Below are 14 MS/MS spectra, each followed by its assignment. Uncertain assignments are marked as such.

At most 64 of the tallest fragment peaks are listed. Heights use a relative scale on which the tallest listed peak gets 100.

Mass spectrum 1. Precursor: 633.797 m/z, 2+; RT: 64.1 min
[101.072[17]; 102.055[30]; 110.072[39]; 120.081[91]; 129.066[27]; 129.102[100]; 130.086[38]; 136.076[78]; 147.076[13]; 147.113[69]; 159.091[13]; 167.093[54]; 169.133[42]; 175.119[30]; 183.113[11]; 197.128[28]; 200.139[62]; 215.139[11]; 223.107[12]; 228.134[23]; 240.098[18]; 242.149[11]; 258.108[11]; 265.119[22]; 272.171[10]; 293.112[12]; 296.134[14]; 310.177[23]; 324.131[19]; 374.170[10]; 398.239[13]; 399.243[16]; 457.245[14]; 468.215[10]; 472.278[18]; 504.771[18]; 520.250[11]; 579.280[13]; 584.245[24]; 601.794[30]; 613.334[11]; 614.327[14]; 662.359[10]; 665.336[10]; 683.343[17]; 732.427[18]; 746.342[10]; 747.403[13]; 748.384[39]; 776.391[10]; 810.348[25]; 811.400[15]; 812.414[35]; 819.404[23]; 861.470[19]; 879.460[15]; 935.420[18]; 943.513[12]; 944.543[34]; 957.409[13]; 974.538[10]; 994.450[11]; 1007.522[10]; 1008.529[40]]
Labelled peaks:
- 147.11: y(1)
- 310.18: y(2)
- 457.25: y(3)
- 683.34: y(5)
- 324.13: b(2)
- 584.25: b(4)
- 810.35: b(6)
- 957.41: b(7)
- 129.10: y(1)-H2O
- 130.09: y(1)-NH3
- 665.34: y(5)-H2O
- 879.46: y(7)-CH4SO
- 520.25: b(4)-CH4SO
- 296.13: a(2)
- 601.79: prec-CH4SO++
- 374.17: int. PEF
- 102.06: immonium E
- 110.07: immonium H
- 120.08: immonium F
- 136.08: immonium Y
Candidates:
#1 HE[Carbamidomethyl]M[Oxidation]LPEFYK [very low]
#2 H[Carbamidomethyl]EM[Oxidation]LPEFYK [very low]
#3 [Carbamidomethyl]-HEM[Oxidation]LPEFYK [very low]

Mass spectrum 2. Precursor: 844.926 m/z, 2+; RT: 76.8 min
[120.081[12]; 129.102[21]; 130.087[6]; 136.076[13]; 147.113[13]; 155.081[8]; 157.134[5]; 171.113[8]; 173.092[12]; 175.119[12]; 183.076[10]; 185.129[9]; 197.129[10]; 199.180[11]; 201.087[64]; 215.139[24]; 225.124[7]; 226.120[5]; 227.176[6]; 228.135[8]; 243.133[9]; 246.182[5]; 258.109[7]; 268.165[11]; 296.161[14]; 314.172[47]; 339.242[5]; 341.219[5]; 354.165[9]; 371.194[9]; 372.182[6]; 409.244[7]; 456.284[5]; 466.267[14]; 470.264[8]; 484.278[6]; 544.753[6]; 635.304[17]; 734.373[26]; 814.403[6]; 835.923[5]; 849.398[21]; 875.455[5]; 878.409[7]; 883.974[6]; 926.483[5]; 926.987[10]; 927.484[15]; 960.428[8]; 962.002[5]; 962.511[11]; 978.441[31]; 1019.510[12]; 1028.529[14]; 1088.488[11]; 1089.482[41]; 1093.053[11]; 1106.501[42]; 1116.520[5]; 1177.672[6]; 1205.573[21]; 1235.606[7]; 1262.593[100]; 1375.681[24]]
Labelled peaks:
- 147.11: y(1)
- 246.18: y(2)
- 409.24: y(3)
- 635.30: y(5)
- 734.37: y(6)
- 849.40: y(7)
- 978.44: y(8)
- 1106.50: y(9)
- 1205.57: y(10)
- 1262.59: y(11)
- 1375.68: y(12)
- 201.09: b(2)
- 314.17: b(3)
- 484.28: b(5)
- 129.10: y(1)-H2O
- 130.09: y(1)-NH3
- 960.43: y(8)-H2O
- 1088.49: y(9)-H2O
- 1089.48: y(9)-NH3
- 544.75: y(9)-H2O++
- 183.08: b(2)-H2O
- 296.16: b(3)-H2O
- 466.27: b(5)-H2O
- 173.09: a(2)
- 456.28: a(5)
- 835.92: prec-H2O++
- 157.13: int. AL-CO
- 171.11: int. LG
- 185.13: int. AL
- 199.18: int. LL-CO
- 227.18: int. LL
- 228.14: int. VQ
- 258.11: int. QE
- 136.08: immonium Y
Candidates:
#1 EALLGVQEDVD[Dehydrated]EYVK [moderate]
#2 EALLGVQEDVDE[Dehydrated]YVK [very low]

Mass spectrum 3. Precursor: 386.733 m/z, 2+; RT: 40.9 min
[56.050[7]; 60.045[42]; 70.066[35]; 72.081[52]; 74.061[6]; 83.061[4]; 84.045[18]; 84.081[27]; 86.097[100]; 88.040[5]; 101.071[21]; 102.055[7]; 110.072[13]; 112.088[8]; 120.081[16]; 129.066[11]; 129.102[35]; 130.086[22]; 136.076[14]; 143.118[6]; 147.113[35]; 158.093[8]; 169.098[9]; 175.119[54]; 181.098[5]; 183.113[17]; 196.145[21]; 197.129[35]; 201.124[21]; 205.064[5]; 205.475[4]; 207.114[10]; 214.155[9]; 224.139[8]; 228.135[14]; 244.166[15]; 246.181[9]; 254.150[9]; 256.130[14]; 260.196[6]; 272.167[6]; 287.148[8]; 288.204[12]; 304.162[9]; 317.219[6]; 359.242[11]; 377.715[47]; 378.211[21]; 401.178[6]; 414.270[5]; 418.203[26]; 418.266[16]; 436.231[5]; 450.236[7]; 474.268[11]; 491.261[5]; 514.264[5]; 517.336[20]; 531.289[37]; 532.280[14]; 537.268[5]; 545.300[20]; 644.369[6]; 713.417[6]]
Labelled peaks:
- 147.11: y(1)
- 246.18: y(2)
- 317.22: y(3)
- 418.27: y(4)
- 517.34: y(5)
- 256.13: b(3)
- 129.10: y(1)-H2O
- 130.09: y(1)-NH3
- 201.12: y(4)-NH3++
- 60.05: a(1)
- 129.07: a(2)
- 228.14: a(3)
- 72.08: immonium V
- 74.06: immonium T
- 84.08: immonium K-NH3
Candidates:
#1 SS[Dehydrated]VVTAVK [low]
#2 S[Dehydrated]SVVTAVK [low]

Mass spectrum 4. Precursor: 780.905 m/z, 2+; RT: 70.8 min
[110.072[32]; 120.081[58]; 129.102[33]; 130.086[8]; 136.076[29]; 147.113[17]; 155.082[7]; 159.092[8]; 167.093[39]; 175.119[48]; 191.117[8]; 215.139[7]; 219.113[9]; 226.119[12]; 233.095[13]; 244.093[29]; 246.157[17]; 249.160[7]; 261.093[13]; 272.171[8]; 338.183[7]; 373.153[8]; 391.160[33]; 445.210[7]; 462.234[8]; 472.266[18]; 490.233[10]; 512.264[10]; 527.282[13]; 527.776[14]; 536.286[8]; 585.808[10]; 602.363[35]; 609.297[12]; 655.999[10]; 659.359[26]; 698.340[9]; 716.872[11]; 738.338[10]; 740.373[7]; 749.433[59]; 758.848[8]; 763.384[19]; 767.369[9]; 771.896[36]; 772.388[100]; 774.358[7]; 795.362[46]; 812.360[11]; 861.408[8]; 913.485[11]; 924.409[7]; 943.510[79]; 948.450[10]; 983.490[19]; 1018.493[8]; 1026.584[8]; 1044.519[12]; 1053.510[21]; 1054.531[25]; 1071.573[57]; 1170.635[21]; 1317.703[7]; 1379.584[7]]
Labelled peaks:
- 175.12: y(1)
- 602.36: y(5)
- 749.43: y(6)
- 943.51: y(7)
- 472.27: y(7)++
- 1071.57: y(8)
- 536.29: y(8)++
- 1170.64: y(9)
- 1317.70: y(10)
- 659.36: y(10)++
- 716.87: y(11)++
- 244.09: b(2)
- 391.16: b(3)
- 490.23: b(4)
- 812.36: b(6)
- 1054.53: y(8)-NH3
- 527.28: y(8)-H2O++
- 527.78: y(8)-NH3++
- 373.15: b(3)-H2O
- 462.23: a(4)
- 771.90: prec-H2O++
- 772.39: prec-NH3++
- 110.07: immonium H
- 120.08: immonium F
Candidates:
#1 QDFVQH[Carbamidomethyl]FSQIVR [high]

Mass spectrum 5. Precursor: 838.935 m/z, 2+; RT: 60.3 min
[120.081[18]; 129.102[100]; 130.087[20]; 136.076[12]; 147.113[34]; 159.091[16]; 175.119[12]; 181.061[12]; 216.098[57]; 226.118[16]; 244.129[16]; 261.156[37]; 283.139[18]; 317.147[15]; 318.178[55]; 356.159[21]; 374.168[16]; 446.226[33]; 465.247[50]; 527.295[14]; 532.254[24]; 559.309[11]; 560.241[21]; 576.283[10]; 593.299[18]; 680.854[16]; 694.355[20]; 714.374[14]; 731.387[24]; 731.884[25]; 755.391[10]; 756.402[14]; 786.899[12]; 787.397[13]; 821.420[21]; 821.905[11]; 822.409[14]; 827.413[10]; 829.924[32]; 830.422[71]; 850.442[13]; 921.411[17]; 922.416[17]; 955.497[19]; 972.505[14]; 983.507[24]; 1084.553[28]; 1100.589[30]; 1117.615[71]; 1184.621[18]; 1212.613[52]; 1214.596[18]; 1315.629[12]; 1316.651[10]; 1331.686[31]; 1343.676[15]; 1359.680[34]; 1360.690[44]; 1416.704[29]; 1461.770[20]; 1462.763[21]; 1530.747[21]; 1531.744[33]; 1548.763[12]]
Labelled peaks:
- 147.11: y(1)
- 261.16: y(2)
- 318.18: y(3)
- 465.25: y(4)
- 593.30: y(5)
- 694.36: y(6)
- 850.44: y(8)
- 1117.62: y(10)
- 559.31: y(10)++
- 680.85: y(12)++
- 1461.77: y(13)
- 731.39: y(13)++
- 216.10: b(2)
- 317.15: b(3)
- 374.17: b(4)
- 560.24: b(5)
- 827.41: b(7)
- 983.51: b(9)
- 1084.55: b(10)
- 1212.61: b(11)
- 1359.68: b(12)
- 1416.70: b(13)
- 1530.75: b(14)
- 129.10: y(1)-H2O
- 130.09: y(1)-NH3
- 244.13: y(2)-NH3
- 576.28: y(5)-NH3
- 1100.59: y(10)-NH3
- 1343.68: y(12)-NH3
- 786.90: y(14)-NH3++
- 356.16: b(4)-H2O
- 532.25: a(5)
- 1184.62: a(11)
- 1331.69: a(12)
- 829.92: prec-H2O++
- 830.42: prec-NH3++
- 120.08: immonium F
- 159.09: immonium W
- 731.88: y(13)++ 13C
- 787.40: y(14)-NH3++ 13C
- 1360.69: b(12) 13C
- 1462.76: y(13) 13C
- 1531.74: b(14) 13C
Candidates:
#1 SQTGWPR[Methyl]GVTQFGNK [high]

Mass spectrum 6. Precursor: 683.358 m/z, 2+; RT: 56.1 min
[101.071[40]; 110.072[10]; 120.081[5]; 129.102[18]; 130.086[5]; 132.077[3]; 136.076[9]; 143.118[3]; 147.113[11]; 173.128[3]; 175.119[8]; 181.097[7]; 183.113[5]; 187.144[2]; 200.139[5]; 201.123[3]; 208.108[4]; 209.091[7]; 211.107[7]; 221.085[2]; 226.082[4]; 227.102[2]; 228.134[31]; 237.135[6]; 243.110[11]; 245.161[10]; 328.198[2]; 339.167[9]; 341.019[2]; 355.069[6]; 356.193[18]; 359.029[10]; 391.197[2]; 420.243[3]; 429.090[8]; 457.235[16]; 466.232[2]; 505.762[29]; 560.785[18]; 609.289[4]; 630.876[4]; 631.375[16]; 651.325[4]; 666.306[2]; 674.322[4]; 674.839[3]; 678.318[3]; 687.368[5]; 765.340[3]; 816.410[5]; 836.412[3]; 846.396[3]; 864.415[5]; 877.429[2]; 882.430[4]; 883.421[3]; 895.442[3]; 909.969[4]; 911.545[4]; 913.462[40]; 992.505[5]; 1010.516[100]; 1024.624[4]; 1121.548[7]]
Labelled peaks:
- 147.11: y(1)
- 420.24: y(4)
- 687.37: y(7)
- 816.41: y(8)
- 913.46: y(9)
- 457.24: y(9)++
- 1010.52: y(10)
- 505.76: y(10)++
- 228.13: b(2)
- 356.19: b(3)
- 129.10: y(1)-H2O
- 130.09: y(1)-NH3
- 992.51: y(10)-H2O
- 1121.55: y(11)-NH3
- 560.79: y(11)-H2O++
- 211.11: b(2)-NH3
- 339.17: b(3)-NH3
- 200.14: a(2)
- 328.20: a(3)
- 674.84: prec-NH3++
- 173.13: int. IS-CO
- 183.11: int. IS-H2O
- 201.12: int. IS
- 209.09: int. PE-H2O
- 227.10: int. PE
- 243.11: int. NQ
- 101.07: immonium Q
Candidates:
#1 LNQPPED[Dehydrated]GISSVK [moderate]

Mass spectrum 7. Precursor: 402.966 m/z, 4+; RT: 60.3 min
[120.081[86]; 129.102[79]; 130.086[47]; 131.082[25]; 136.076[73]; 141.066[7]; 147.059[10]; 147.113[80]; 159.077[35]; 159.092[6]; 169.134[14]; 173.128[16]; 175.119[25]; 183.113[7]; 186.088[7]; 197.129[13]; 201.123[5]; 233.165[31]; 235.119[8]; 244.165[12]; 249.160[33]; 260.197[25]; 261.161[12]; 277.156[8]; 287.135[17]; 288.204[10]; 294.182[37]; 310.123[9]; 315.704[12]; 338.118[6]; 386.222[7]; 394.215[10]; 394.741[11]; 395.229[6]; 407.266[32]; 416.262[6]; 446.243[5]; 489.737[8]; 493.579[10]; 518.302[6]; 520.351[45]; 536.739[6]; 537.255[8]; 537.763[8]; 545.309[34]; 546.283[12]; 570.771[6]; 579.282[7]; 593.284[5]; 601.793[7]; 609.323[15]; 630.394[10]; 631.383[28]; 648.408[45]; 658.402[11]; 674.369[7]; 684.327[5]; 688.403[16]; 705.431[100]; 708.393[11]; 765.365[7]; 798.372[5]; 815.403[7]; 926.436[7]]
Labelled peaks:
- 147.11: y(1)
- 294.18: y(2)
- 407.27: y(3)
- 277.16: b(2)
- 537.76: b(8)++
- 601.79: b(9)++
- 129.10: y(1)-H2O
- 130.09: y(1)-NH3
- 518.30: y(4)-NH3
- 593.28: b(9)-NH3++
- 249.16: a(2)
- 120.08: immonium F
- 136.08: immonium Y
Candidates:
#1 IYC[Propionamide]KPHFNQLFK [very low]

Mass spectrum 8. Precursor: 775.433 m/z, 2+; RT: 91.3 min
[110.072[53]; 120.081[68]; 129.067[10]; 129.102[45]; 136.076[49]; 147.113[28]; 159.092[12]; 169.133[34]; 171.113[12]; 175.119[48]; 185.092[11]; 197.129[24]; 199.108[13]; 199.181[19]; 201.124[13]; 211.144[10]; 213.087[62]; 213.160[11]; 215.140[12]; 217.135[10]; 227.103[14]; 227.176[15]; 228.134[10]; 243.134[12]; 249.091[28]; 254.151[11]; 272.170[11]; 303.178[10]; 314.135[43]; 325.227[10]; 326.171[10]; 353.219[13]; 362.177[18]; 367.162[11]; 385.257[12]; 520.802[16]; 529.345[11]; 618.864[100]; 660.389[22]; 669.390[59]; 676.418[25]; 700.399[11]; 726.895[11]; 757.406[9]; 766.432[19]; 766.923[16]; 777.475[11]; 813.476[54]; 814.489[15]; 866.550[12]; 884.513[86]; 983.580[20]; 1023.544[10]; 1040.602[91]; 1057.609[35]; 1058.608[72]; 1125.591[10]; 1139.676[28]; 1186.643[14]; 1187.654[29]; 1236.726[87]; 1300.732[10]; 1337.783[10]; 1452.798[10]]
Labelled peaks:
- 175.12: y(1)
- 303.18: y(2)
- 529.35: y(4)
- 676.42: y(5)
- 813.48: y(6)
- 884.51: y(7)
- 983.58: y(8)
- 1040.60: y(9)
- 520.80: y(9)++
- 1139.68: y(10)
- 1236.73: y(11)
- 618.86: y(11)++
- 1337.78: y(12)
- 669.39: y(12)++
- 1452.80: y(13)
- 726.90: y(13)++
- 213.09: b(2)
- 314.14: b(3)
- 660.39: y(12)-H2O++
- 185.09: a(2)
- 766.43: prec-H2O++
- 766.92: prec-NH3++
- 169.13: int. PV-CO
- 171.11: int. VA
- 197.13: int. PV
- 199.11: int. TP
- 199.18: int. LL-CO
- 227.18: int. LL
- 228.13: int. GVA
- 254.15: int. PVG
- 353.22: int. PVGV
- 110.07: immonium H
- 120.08: immonium F
Candidates:
#1 PDTPVGVAHFLLQR [very high]

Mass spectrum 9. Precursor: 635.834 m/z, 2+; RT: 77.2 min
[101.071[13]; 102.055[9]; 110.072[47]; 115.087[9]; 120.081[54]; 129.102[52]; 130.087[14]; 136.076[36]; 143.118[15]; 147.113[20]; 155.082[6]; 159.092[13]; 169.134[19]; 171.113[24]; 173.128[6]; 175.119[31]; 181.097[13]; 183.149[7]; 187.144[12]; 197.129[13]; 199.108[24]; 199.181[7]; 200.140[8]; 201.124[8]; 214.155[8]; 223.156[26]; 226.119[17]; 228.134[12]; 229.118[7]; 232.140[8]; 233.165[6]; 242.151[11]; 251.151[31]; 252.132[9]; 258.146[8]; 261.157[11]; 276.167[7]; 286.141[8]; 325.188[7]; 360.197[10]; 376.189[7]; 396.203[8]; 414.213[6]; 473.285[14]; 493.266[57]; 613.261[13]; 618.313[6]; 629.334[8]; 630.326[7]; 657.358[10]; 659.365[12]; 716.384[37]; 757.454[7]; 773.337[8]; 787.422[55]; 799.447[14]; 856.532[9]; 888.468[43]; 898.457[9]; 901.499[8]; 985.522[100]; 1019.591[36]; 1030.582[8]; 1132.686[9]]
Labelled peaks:
- 175.12: y(1)
- 232.14: y(2)
- 360.20: y(3)
- 473.29: y(4)
- 659.37: y(5)
- 716.38: y(6)
- 787.42: y(7)
- 888.47: y(8)
- 985.52: y(9)
- 493.27: y(9)++
- 286.14: b(3)
- 258.15: a(3)
- 101.07: immonium Q
- 159.09: immonium W
Candidates:
#1 DGIPTAGWLQGR [very high]

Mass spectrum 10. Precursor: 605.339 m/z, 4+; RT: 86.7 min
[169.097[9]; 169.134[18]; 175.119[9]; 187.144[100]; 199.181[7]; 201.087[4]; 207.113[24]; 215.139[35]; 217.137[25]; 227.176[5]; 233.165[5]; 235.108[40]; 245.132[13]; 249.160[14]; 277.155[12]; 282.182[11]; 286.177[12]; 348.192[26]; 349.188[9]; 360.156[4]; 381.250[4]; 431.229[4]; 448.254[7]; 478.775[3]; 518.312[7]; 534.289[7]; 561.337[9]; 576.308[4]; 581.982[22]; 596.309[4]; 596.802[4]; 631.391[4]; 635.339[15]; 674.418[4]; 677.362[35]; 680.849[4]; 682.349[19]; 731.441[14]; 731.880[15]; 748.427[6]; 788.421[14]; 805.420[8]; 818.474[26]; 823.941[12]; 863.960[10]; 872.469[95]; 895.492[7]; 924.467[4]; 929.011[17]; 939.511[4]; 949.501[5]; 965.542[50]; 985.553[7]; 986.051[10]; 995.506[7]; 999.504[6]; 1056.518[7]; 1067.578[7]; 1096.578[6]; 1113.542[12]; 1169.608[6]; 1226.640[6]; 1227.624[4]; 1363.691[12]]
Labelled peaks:
- 175.12: y(1)
- 677.36: y(5)
- 805.42: y(6)
- 999.50: y(7)
- 1113.54: y(8)
- 1363.69: y(10)
- 682.35: y(10)++
- 731.88: y(11)++
- 788.42: y(12)++
- 823.94: y(13)++
- 872.47: y(14)++
- 581.98: y(14)+++
- 929.01: y(15)++
- 985.55: y(16)++
- 215.14: b(2)
- 286.18: b(3)
- 863.96: y(14)-NH3++
- 431.23: b(4)-H2O
- 187.14: a(2)
- 169.10: int. PA
- 199.18: int. LL-CO
- 207.11: int. AY-CO
- 227.18: int. LL
- 235.11: int. AY
- 249.16: int. YL-CO
- 277.16: int. YL
- 282.18: int. LPA
- 348.19: int. LAY
- 381.25: int. PAIV
- 518.31: int. PAIVH
- 631.39: int. PAIVHI
- 986.05: y(16)++ 13C
Candidates:
#1 TLAYLLPAIVHINH[Carbamidomethyl]QPYLER [low]
#2 TLAYLLPAIVH[Carbamidomethyl]INHQPYLER [very low]

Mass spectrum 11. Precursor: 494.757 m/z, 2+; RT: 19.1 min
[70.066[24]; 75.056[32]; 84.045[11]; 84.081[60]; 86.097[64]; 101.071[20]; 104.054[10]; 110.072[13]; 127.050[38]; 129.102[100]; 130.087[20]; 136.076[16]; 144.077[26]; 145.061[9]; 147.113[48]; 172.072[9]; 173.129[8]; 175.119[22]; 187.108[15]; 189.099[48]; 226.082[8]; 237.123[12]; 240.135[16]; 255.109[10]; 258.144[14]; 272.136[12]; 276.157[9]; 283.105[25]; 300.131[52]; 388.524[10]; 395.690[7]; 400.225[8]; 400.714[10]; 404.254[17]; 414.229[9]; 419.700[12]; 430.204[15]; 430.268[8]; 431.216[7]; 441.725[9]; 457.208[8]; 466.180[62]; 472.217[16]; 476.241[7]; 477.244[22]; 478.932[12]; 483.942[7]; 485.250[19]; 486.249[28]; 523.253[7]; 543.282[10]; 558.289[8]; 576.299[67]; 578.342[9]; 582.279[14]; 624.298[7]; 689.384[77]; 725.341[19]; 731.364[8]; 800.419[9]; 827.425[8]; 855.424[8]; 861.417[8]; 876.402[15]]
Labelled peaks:
- 147.11: y(1)
- 276.16: y(2)
- 404.25: y(3)
- 576.30: y(5)
- 689.38: y(6)
- 172.07: b(1)
- 300.13: b(2)
- 129.10: y(1)-H2O
- 130.09: y(1)-NH3
- 258.14: y(2)-H2O
- 558.29: y(5)-H2O
- 800.42: y(7)-NH3
- 400.71: y(7)-NH3++
- 283.11: b(2)-NH3
- 144.08: a(1)
- 272.14: a(2)
- 84.05: immonium E-H2O
- 84.08: immonium K-NH3
- 86.10: immonium L/I
- 101.07: immonium Q
Candidates:
#1 [Carbamidomethyl]-NQIGDKEK [high]

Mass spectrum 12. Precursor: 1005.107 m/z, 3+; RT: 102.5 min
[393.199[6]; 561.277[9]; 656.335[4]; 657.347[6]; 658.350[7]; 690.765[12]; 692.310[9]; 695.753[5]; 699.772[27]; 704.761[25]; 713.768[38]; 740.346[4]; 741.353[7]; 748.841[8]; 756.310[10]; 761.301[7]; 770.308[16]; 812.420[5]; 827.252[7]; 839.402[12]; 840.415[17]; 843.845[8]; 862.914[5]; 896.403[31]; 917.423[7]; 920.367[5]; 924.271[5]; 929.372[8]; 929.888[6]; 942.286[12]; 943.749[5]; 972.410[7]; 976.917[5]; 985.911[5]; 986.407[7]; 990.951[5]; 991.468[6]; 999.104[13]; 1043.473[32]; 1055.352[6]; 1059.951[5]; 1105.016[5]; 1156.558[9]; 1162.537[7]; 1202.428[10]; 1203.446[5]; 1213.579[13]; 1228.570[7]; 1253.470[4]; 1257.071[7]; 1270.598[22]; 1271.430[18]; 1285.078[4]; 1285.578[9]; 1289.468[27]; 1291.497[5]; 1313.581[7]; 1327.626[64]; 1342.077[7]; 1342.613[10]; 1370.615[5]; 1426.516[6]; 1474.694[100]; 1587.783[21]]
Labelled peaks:
- 561.28: y(5)
- 692.31: y(6)
- 896.40: y(8)
- 1043.47: y(9)
- 1156.56: y(10)
- 1213.58: y(11)
- 1270.60: y(12)
- 1327.63: y(13)
- 1474.69: y(14)
- 1587.78: y(15)
- 862.91: y(16)++
- 1105.02: y(20)++
- 1162.54: y(21)++
- 1285.08: y(24)++
- 1313.58: y(25)++
- 1342.08: y(26)++
- 1370.62: y(27)++
- 942.29: b(11)
- 1055.35: b(12)
- 1202.43: b(13)
- 1289.47: b(14)
- 1426.52: b(15)
- 713.77: b(15)++
- 770.31: b(16)++
- 843.85: b(17)++
- 929.37: b(20)++
- 985.91: b(21)++
- 924.27: b(11)-H2O
- 704.76: b(15)-H2O++
- 761.30: b(16)-H2O++
- 920.37: b(20)-H2O++
- 976.92: b(21)-H2O++
- 999.10: prec-H2O+++
- 986.41: b(21)++ 13C
- 1285.58: y(24)++ 13C
Candidates:
#1 EGSGGGGGMDDIFSHIFGGGLFGFMGNQSR with a sodium ion in place of a proton (+21.982 Da) (unlocalised) [high]

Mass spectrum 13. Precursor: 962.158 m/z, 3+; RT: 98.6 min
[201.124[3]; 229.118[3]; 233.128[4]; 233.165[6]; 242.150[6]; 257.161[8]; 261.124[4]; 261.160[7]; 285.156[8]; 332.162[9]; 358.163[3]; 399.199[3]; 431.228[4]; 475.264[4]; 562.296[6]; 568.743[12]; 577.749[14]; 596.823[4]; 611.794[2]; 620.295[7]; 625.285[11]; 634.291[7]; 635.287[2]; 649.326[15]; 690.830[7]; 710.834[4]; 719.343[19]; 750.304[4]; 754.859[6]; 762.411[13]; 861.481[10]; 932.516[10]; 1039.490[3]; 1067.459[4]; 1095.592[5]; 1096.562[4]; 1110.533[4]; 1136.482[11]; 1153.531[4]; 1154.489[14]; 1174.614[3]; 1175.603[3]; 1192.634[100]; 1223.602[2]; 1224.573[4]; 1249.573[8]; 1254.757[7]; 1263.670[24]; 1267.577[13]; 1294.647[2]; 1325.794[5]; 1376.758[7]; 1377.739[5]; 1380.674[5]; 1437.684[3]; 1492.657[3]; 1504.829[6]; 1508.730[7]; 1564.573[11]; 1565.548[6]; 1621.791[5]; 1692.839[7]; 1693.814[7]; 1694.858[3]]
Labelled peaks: -
Candidates: unassigned

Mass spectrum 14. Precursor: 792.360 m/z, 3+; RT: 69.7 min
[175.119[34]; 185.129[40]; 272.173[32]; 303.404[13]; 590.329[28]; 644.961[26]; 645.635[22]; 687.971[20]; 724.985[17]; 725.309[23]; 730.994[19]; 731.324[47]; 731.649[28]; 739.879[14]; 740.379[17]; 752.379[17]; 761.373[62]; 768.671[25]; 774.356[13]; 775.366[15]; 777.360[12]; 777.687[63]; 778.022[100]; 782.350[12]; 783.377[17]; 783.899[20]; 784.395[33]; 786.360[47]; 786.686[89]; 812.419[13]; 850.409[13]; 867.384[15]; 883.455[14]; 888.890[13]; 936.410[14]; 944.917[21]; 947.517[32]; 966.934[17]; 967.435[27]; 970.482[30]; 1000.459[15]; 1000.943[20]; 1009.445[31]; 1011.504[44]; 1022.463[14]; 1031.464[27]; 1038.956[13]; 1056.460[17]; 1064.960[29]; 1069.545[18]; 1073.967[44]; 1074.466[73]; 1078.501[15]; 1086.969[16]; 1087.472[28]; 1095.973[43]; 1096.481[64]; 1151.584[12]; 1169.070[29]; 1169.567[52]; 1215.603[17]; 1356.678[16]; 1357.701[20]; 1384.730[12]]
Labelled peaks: -
Candidates: unassigned

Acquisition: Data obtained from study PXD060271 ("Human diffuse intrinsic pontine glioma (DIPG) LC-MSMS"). Organism of origin: Homo sapiens. Whole cell lysates pulled down with anti-Flag affinity gel; eluates run on SDS-PAGE, Coomassie-stained, all bands excised and in-gel digested; LC-MS/MS on Q Exactive HF; proteins searched against human UniProt at 1% FDR. Experimental condition: material: cells; extract: anti-Flag immunoprecipitation. The protein sample was treated with trypsin for digestion. MS2 spectra: HCD, acquired on Q Exactive HF.